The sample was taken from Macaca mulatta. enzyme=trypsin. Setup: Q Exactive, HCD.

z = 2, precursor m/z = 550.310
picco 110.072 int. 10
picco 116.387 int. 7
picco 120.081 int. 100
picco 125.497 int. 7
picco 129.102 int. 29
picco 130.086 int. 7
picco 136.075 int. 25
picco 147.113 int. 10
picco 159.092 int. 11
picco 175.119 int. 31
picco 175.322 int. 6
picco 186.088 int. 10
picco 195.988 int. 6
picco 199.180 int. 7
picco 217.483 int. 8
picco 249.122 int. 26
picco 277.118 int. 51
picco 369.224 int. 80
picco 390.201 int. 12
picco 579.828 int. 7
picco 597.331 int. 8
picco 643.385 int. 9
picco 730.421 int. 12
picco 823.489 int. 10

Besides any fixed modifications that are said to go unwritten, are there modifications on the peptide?
The answer is no.

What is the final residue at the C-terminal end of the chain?
That is arginine (R).

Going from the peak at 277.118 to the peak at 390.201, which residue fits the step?
The difference is 113.083, which corresponds to leucine or isoleucine (L/I), residue mass 113.084.

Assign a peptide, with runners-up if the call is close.
FELLIDPPR
Confidence: 98%

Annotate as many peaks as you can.
175.119 y1
369.224 y3
597.331 y5
277.118 b2
390.201 b3
249.122 a2
120.081 imm F

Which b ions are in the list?
b2 and b3.